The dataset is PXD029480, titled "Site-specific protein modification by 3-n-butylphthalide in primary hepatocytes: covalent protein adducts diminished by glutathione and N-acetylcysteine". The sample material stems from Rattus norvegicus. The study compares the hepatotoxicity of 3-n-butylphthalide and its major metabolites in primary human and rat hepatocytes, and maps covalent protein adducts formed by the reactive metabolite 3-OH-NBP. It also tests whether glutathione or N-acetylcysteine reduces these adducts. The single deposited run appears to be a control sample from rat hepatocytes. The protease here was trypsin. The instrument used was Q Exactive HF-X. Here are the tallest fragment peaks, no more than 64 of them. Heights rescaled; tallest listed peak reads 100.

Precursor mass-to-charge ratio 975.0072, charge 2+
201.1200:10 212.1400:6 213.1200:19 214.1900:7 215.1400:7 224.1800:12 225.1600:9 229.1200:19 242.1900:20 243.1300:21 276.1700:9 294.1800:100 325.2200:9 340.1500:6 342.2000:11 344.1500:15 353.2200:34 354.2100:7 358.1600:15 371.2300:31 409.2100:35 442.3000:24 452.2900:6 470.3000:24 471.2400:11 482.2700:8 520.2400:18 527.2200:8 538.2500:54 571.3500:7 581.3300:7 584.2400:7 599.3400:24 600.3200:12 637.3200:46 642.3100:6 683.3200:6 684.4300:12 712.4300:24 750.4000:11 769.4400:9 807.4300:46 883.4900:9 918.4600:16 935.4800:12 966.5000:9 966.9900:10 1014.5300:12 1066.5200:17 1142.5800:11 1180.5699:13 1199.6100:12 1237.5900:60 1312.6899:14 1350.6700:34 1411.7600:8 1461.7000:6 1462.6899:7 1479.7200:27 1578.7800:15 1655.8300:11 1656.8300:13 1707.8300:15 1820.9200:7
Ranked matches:
1. KLEVELGNMQGLVEDFK (almost certain)
PTMs: none; Formula: C86H141N21O28S; Calculated monoisotopic mass: 1947.9976 Da; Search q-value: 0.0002; From protein: Keratin, type II cytoskeletal 8 (Krt8, Q10758); Organism: Rattus norvegicus; Precursor neutral mass: 1948.000 Da; Peptide ends: one end was not made by the enzyme
Annotated peaks: 294.1800 is y2; 409.2100 is y3; 538.2500 is y4; 637.3200 is y5; 750.4000 is y6; 807.4300 is y7; 935.4800 is y8; 1066.5200 is y9; 1180.5699 is y10; 1237.5900 is y11; 1350.6700 is y12; 1479.7200 is y13; 1578.7800 is y14; 1707.8300 is y15; 1820.9200 is y16; 242.1900 is b2; 371.2300 is b3; 470.3000 is b4; 599.3400 is b5; 712.4300 is b6; 769.4400 is b7; 883.4900 is b8; 1014.5300 is b9; 1142.5800 is b10; 1199.6100 is b11; 600.3200 is b11++; 1312.6899 is b12; 1411.7600 is b13; 1655.8300 is b15; 276.1700 is y2-H2O; 520.2400 is y4-H2O; 918.4600 is y8-NH3; 1461.7000 is y13-H2O; 1462.6899 is y13-NH3; 224.1800 is b2-H2O; 225.1600 is b2-NH3; 353.2200 is b3-H2O; 452.2900 is b4-H2O; 581.3300 is b5-H2O; 214.1900 is a2; 442.3000 is a4; 571.3500 is a5; 684.4300 is a6; 966.5000 is precursor-NH3++; 229.1200 is internal EV; 340.1500 is internal EVE-H2O; 342.2000 is internal LEV; 358.1600 is internal EVE; 1656.8300 is b15 isotope